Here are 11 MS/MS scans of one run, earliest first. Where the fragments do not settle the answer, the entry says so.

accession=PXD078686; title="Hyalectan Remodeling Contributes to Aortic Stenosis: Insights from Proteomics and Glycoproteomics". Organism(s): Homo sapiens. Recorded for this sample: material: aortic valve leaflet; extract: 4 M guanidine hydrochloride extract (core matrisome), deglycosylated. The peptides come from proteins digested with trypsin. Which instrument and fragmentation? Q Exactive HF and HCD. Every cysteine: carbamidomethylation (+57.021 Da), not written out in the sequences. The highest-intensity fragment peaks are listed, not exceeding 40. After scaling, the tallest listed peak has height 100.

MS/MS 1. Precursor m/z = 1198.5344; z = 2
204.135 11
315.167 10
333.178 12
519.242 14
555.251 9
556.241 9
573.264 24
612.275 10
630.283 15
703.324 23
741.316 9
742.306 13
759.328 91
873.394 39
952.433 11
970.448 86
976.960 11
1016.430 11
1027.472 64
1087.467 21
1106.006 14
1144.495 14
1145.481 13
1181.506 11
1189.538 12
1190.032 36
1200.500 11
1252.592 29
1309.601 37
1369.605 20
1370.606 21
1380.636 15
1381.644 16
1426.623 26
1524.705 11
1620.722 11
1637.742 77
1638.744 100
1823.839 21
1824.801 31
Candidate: GESGNKGEP[Oxidation]GSAGPQGPP[Oxidation]GPSGEEGK (confidence 0.75)
Fragment annotation:
204.135,y2+
315.167,y3-H2O+
333.178,y3+
519.242,y5+
555.251,b6-H2O+
556.241,b6-NH3+
573.264,b6+
612.275,b7-H2O+
630.283,b7+
703.324,y7+
741.316,b8-H2O+
742.306,b8-NH3+
759.328,b8+
873.394,y9+
952.433,y10-H2O+
970.448,y10+
1016.430,b11+
1027.472,y11+
1087.467,b12+
1144.495,b13+
1189.538,parent-H2O++
1190.032,parent-NH3++
1252.592,y13+
1309.601,y14+
1369.605,b15+
1370.606,b15+ isotope
1380.636,y15+
1381.644,y15+ isotope
1426.623,b16+
1524.705,y17+
1620.722,y18-NH3+
1637.742,y18+
1638.744,y18+ isotope

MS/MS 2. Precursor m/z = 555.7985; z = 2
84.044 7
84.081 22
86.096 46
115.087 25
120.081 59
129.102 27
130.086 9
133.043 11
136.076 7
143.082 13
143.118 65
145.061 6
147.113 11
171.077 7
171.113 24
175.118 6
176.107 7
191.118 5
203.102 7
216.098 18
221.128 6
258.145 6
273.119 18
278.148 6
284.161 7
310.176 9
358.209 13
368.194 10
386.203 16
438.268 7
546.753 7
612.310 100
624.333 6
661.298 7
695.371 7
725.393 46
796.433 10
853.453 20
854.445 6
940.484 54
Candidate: GISGAIGP[Oxidation]P[Oxidation]GPR (confidence 0.35); or GISGAIGPP[Oxidation]GP[Oxidation]R (confidence 0.35)
Fragment annotation, assuming the first:
86.096,Imm-L/I
143.082,int GP[Oxidation]-CO
143.118,a2+
145.061,int SG
171.077,int GP[Oxidation]
171.113,b2+
175.118,y1+
216.098,int SGA
258.145,b3+
284.161,int IGP[Oxidation]
358.209,a5+
368.194,b5-H2O+
386.203,b5+
612.310,y6+
725.393,y7+
796.433,y8+
853.453,y9+
940.484,y10+

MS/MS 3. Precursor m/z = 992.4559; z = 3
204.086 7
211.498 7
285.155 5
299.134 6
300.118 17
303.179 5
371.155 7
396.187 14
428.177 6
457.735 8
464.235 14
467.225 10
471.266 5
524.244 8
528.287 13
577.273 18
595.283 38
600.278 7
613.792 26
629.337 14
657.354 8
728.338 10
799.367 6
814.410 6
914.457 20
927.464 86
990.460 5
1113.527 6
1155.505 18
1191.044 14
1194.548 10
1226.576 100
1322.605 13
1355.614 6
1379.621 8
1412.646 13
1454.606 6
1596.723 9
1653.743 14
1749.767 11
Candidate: GPP[Oxidation]GAAGAP[Oxidation]GPQGFQGP[Oxidation]AGEP[Oxidation]GEP[Oxidation]GQTGPAGAR (confidence 0.65)
Fragment annotation:
299.134,int QGP[Oxidation]
300.118,int GEP[Oxidation]
303.179,y3+
371.155,int P[Oxidation]AGE
396.187,b5+
428.177,int EP[Oxidation]GQ
464.235,y10++
467.225,b6+
471.266,y5+
524.244,b7+
528.287,y6+
577.273,b8-H2O+
595.283,b8+
600.278,int P[Oxidation]GPQGF
613.792,y13++
629.337,y7+
814.410,y9+
927.464,y10+
990.460,b12+
1113.527,y12+
1191.044,y25++
1194.548,b14+
1226.576,y13+
1322.605,b15+
1355.614,y14+
1379.621,b16+
1412.646,y15+
1596.723,y17+
1653.743,y18+
1749.767,b20+

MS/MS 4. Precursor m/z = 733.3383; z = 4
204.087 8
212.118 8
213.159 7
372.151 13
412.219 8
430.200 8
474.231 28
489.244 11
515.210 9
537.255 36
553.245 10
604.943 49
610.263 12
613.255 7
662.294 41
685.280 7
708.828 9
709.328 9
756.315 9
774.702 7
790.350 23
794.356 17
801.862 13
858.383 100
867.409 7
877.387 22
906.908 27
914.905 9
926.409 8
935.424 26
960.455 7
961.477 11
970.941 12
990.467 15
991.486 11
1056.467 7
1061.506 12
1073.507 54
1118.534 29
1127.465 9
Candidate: GPP[Oxidation]GPMGPP[Oxidation]GLAGPP[Oxidation]GESGREGAP[Oxidation]GAEGSP[Oxidation]GR (confidence 0.30)
Fragment annotation:
412.219,int P[Oxidation]GLAG
430.200,y9++
489.244,y5+
515.210,int P[Oxidation]GAEGS
553.245,b6+
604.943,y19+++
610.263,b7+
708.828,y15++
709.328,y15++ isotope
801.862,y17++
858.383,y18++
877.387,b10+
906.908,y19++
926.409,y20-H2O++
935.424,y20++
970.941,y21++
990.467,b11+
1061.506,b12+
1118.534,b13+

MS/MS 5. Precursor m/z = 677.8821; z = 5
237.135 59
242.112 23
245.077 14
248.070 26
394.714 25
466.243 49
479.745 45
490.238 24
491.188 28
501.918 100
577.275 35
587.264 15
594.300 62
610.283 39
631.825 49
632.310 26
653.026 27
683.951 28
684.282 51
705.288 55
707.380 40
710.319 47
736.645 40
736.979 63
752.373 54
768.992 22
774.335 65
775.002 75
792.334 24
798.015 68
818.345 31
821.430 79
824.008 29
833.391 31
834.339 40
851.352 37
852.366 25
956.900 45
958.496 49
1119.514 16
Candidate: SCKDVDECALGTHN[Deamidated]CSEAETCHNIQGSFR via the M+2 peak (confidence 0.80); or SCKDVDECALGTHNCSEAETCHNIQGSFR via the M+3 peak (confidence 0.10)
Protein match: Fibulin-2 (FBLN2, P98095); Protein positions: 1022-1050; Species: Homo sapiens
Fragment annotation, assuming the first:
248.070,b2+
466.243,y4+
479.745,y8++
491.188,b4+
577.275,y5-NH3+
594.300,y5+
610.283,y10++
705.288,b6+
707.380,y6+
710.319,y12++
821.430,y7+
834.339,b7+
958.496,y8+

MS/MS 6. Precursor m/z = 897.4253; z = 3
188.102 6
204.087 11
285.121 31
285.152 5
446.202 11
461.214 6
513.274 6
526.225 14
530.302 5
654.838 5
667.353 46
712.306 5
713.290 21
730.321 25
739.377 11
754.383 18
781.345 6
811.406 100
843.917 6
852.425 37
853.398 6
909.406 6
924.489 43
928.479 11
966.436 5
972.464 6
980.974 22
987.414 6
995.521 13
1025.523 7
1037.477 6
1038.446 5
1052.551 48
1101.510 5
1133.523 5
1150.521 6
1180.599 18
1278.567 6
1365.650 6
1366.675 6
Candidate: GFP[Oxidation]GNP[Oxidation]GAP[Oxidation]GSP[Oxidation]GPAGQQGAIGSP[Oxidation]GPAGPR (confidence 0.15); or GFP[Oxidation]GNP[Oxidation]GAP[Oxidation]GSP[Oxidation]GPAGQQGAIGSPGPAGP[Oxidation]R (confidence 0.10); or GFP[Oxidation]GNP[Oxidation]GAP[Oxidation]GSP[Oxidation]GPAGQQGAIGSPGP[Oxidation]AGPR (confidence 0.10)
Fragment annotation, assuming the first:
285.121,int P[Oxidation]GN
526.225,int P[Oxidation]GNP[Oxidation]GA
654.838,y14++
667.353,y7+
712.306,b8-H2O+
713.290,b8-NH3+
730.321,b8+
754.383,y8+
811.406,y9+
843.917,y19-NH3++
852.425,y19++
924.489,y10+
972.464,y22-NH3++
980.974,y22++
987.414,b11+
995.521,y11+
1052.551,y12+
1101.510,y25++
1180.599,y13+

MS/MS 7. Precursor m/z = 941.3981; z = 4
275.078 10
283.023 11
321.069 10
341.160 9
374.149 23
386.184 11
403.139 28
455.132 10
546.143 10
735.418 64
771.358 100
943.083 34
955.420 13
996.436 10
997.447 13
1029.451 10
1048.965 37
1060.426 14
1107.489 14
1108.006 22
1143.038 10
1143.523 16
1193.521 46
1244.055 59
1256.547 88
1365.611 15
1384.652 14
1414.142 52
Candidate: NVCGGQCCPGWTTAN[Deamidated]STNHCIKPVCEPPCQNR via the M+2 peak (confidence 0.25); or NVCGGQCCPGWTTANSTN[Deamidated]HCIKPVCEPPCQNR via the M+2 peak (confidence 0.20); or NVCGGQCCPGWTTANSTNHCIKPVCEPPCQNR via the M+3 peak (confidence 0.10)
Fragment annotation, assuming the first:
275.078,int CGG
341.160,int PGW
374.149,b3+
386.184,y6++
403.139,int CQN
771.358,y6+
996.436,y16-H2O++
1048.965,y17++
1060.426,y8+
1256.547,y10+
1384.652,y11+

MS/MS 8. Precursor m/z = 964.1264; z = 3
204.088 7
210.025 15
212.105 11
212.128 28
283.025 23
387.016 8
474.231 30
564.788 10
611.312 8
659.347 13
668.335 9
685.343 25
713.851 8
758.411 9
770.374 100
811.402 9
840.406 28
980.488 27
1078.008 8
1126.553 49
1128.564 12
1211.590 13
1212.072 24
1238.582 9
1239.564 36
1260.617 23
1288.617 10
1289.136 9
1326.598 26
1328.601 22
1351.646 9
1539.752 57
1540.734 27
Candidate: GEQGPP[Oxidation]GPP[Oxidation]GFQGLP[Oxidation]GPSGP[Oxidation]AGEVGKP[Oxidation]GER (confidence 0.35)
Fragment annotation:
474.231,y4+
564.788,y11++
659.347,y6+
685.343,y14++
713.851,y15++
758.411,y7+
770.374,y16++
1126.553,y23++
1128.564,y11+
1211.590,y25++
1288.617,y27++
1351.646,b14+
1539.752,y16+

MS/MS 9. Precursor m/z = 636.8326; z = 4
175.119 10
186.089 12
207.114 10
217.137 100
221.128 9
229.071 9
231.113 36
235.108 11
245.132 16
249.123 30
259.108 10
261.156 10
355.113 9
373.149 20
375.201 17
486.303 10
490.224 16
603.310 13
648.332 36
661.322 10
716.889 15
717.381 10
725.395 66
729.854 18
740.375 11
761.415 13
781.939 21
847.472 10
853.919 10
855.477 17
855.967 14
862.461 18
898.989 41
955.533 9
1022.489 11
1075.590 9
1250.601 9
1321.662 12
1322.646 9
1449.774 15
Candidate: MIEN[Deamidated]GSLSFLPTLRELHLDNNK via the M+2 peak (confidence 0.85); or MIENGSLSFLPTLRELHLDNNK via the M+3 peak (confidence 0.05)
Protein match: Biglycan (BGN, P21810); Protein positions: 267-288; Species: Homo sapiens; Residues the ladder does not order: M1-I2, E3-S6, P11-L16, N21-K22
Fragment annotation, assuming the first:
207.114,int SF-CO
217.137,a2+
235.108,int SF
245.132,b2+
261.156,y2+
375.201,y3+
490.224,y4+
603.310,y5+
716.889,y12-NH3++
725.395,y12++
740.375,y6+
781.939,y13++
855.477,y14++
898.989,y15++
955.533,y16++
1449.774,y12+

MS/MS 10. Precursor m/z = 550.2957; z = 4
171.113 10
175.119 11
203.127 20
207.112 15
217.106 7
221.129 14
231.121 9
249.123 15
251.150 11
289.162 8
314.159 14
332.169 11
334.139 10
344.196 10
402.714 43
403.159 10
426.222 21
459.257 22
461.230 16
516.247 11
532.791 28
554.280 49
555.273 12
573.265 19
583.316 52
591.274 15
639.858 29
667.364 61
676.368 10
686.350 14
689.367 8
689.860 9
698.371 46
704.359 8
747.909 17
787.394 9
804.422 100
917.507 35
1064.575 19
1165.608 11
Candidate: LGSFEGLVN[Deamidated]LTFIHLQHNR via the M+2 peak (confidence 0.85)
Protein match: Lumican (LUM, P51884); Protein positions: 152-170; Species: Homo sapiens; Residues the ladder does not order: L1-G2, S3-G6, V8-N9
Fragment annotation:
171.113,b2+
175.119,y1+
221.129,int TF-CO
249.123,int TF
251.150,int IH
289.162,y2+
334.139,int FEG
402.714,y6++
426.222,y3+
459.257,y7++
516.247,b5-H2O+
532.791,y8++
554.280,y4+
573.265,b6-H2O+
583.316,y9++
591.274,b6+
639.858,y10++
667.364,y5+
676.368,a7+
686.350,b7-H2O+
704.359,b7+
787.394,y6-NH3+
804.422,y6+
917.507,y7+
1064.575,y8+

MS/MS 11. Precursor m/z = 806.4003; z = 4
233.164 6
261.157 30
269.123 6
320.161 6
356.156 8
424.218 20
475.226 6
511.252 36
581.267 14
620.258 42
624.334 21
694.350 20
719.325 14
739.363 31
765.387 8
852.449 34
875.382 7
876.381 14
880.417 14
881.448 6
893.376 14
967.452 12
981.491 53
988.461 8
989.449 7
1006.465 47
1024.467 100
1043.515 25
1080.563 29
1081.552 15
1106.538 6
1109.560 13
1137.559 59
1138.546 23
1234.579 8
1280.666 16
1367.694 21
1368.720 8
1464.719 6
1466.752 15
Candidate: LSHNELADSGIPGNSFNVSSLVELDLSYNK via the M+3 peak (confidence 0.35); or LSHNELADSGIPGN[Deamidated]SFNVSSLVELDLSYNK via the M+2 peak (confidence 0.35); or LSHNELADSGIPGNSFN[Deamidated]VSSLVELDLSYNK via the M+2 peak (confidence 0.30)
Protein match: Lumican (LUM, P51884); Protein positions: 236-265; Species: Homo sapiens
Fragment annotation, assuming the first:
261.157,y2+
269.123,int PGN
356.156,int PGNS
424.218,y3+
475.226,b9-H2O++
511.252,y4+
581.267,b5+
624.334,y5+
694.350,b6+
739.363,y6+
765.387,b7+
852.449,y7+
880.417,b8+
967.452,b9+
981.491,y8+
1006.465,b10-H2O+
1024.467,b10+
1080.563,y9+
1109.560,a11+
1137.559,b11+
1280.666,y11+
1367.694,y12+
1466.752,y13+